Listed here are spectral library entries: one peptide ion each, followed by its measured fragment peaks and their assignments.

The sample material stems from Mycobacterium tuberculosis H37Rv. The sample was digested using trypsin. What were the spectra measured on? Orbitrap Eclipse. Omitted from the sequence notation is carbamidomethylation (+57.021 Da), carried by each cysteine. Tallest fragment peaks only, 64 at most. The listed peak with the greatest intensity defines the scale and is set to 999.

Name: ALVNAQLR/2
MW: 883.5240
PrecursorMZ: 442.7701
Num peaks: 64
110.072 252
120.081 585
129.102 361
130.086 235
136.076 724
147.113 312
157.134 697 a(2)+
158.093 96 y(1)-NH3+
162.095 65
166.062 123
173.129 138
175.120 368 y(1)+
183.150 63
185.129 303 b(2)+
185.165 543
199.108 124
201.124 65
213.160 129
219.600 67
224.140 67
226.120 65
227.103 91
230.078 94
235.120 554
251.150 61
260.115 78
262.141 362
270.147 64
271.176 61 y(2)-NH3+
288.204 135 y(2)+
306.157 131
314.146 68 internal-NAQ
317.219 64
329.147 110
360.225 86
369.134 76
370.222 70
375.180 65
379.228 444
397.130 102
409.210 336
428.216 117
438.195 59
466.188 228
475.253 125
487.301 253 y(4)+
508.278 96
527.286 60
531.352 155
540.243 101
559.322 63
574.321 175
584.316 140 y(5)-NH3+
601.344 906 y(5)+
609.326 84
612.307 63
642.382 62
660.394 217
673.389 396
683.382 72 y(6)-NH3+
696.353 67
700.412 999 y(6)+
757.445 138
772.459 63
Match probability: 99%

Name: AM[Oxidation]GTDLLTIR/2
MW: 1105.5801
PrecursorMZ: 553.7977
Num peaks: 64
120.080 15
127.086 36
136.075 14
138.054 459
141.065 12
155.081 128 b(2)-CH4SO+
175.118 85 y(1)+
185.164 25
187.144 12 internal-LT-CO
199.179 12
202.052 74
205.063 33 internal-M[Oxidation]G
212.102 18 b(3)-CH4SO+
213.159 28
215.138 17 internal-LT
219.079 127 b(2)+
271.176 16 y(2)-NH3+
276.101 29 b(3)+
288.203 35 y(2)+
326.207 40
326.245 13
372.224 13 y(3)-NH3+
375.131 22
389.251 143 y(3)+
393.140 20
407.246 13 y(7)-H2O++
428.177 13 b(5)-CH4SO+
435.757 18 y(8)-H2O++
474.166 13 b(5)-H2O+
477.274 37
482.266 13
486.279 72 y(9)-CH4SO++
491.273 22
492.175 14 b(5)+
495.274 21
500.274 23
500.768 12
502.335 179 y(4)+
504.258 19
506.227 12
509.274 50 y(9)-H2O++
512.793 49
518.280 26 y(9)++
521.799 198 parent-CH4SO++
541.261 12 b(6)-CH4SO+
544.793 24 parent-H2O++
583.306 13
603.360 11
604.361 14
615.419 214 y(5)+
617.302 13
667.317 34
730.446 202 y(6)+
780.400 24
813.487 30 y(7)-H2O+
831.495 122 y(7)+
844.488 14
865.443 15
870.504 108 y(8)-H2O+
888.516 999 y(8)+
891.477 20
893.480 19
898.495 18
999.547 13
Match probability: 99%

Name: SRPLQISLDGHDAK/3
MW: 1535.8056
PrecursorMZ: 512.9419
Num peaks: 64
110.071 904 imm. H
120.081 26
129.102 69 y(1)-H2O+
136.076 81
147.113 27 y(1)+
152.082 40
169.133 48
173.129 48
175.119 143
179.093 48
180.077 48
181.660 70
195.088 33
197.103 109
201.123 32 y(2)-NH3+
207.087 32
217.136 35
223.108 131
225.098 573
251.100 25
255.145 82
256.168 25
272.135 58
272.172 33
290.161 118
302.162 56
310.114 31
320.172 42
338.184 87
451.267 42
454.277 50 b(4)+
459.268 672
471.303 36
488.770 33
494.773 28
495.262 66
503.691 36
503.775 774
527.256 37 y(5)+
548.282 58
554.336 29
557.268 33
566.293 61
574.294 240
582.336 124 b(5)+
642.286 58 y(6)+
656.339 41
666.352 30
687.378 354
716.355 50
763.410 73
765.401 48
769.329 79
780.356 38
782.450 33 b(7)+
783.436 34
800.461 686
842.399 52 y(8)+
868.397 33
869.482 57
870.475 72
887.493 999
888.305 32
897.478 241
Match probability: 99%

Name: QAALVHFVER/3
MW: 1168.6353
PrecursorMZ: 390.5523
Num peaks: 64
110.071 693 imm. H
113.071 144
120.081 452 imm. F
129.102 229
133.065 349
136.075 128
147.113 134
149.023 197
149.107 72
154.097 91
155.081 221
155.118 112
157.133 204 internal-AL-CO
158.092 183 y(1)-NH3+
159.113 362
166.061 76
175.119 678 y(1)+
181.655 158
181.673 81
182.093 85 b(2)-H2O+
185.129 100 internal-AL
185.164 142
200.139 315
209.140 91 internal-VH-CO
215.139 86
233.129 73
233.166 77
234.637 85
237.136 97 internal-VH
251.151 74
253.129 137 b(3)-H2O+
253.166 137
269.127 94
271.176 77
285.137 107 internal-HF
288.204 522
304.162 91 y(2)+
331.210 153
338.184 96
338.224 78
344.183 845 y(5)++
350.219 77 internal-LVH
355.068 121
359.240 95
366.213 322 b(4)-H2O+
393.715 138 y(6)++
403.232 340 y(3)+
456.295 297
465.284 206 b(5)-H2O+
468.271 193
482.272 106
488.322 87
492.283 123
533.268 77 y(4)-NH3+
550.300 999 y(4)+
581.352 180
590.370 99
591.368 105
664.391 80
666.328 77
687.358 452 y(5)+
696.372 182
714.376 115
786.429 150 y(6)+
Match probability: 99%

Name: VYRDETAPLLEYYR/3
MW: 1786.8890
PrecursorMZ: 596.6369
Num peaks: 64
120.081 72
129.102 140
133.064 123
136.076 138 imm. Y
147.113 69
171.113 186
175.119 213 y(1)+
181.097 76
181.654 99
183.149 259 internal-PL-CO
187.144 104
199.108 94
211.144 177 internal-PL
215.140 72
252.135 90 internal-TAP-H2O
262.139 115
270.145 110 internal-TAP
294.219 65
338.183 83 y(2)+
404.213 71
432.244 128
435.258 88
466.723 65 b(8)++
475.252 76
477.259 272 y(7)++
501.247 334 y(3)+
531.282 107
549.317 109
604.298 138
630.289 589 y(4)+
647.280 68
663.310 106 b(5)+
666.349 69
667.348 137
697.899 126
717.382 70
718.378 106
736.340 137
743.374 999 y(5)+
746.352 69 b(6)-H2O+
754.436 112
754.943 144
756.390 130
763.365 125
764.362 238 b(6)+
779.429 83
780.428 113
791.369 119
807.405 353 b(13)++
819.897 81
835.397 859 b(7)+
846.421 152
850.470 73
851.470 147
856.458 346 y(6)+
922.503 154
950.549 120
953.512 434 y(7)+
977.521 91
992.540 93
993.543 329
1017.542 117 a(9)+
1045.535 246 b(9)+
1094.591 235
Match probability: 99%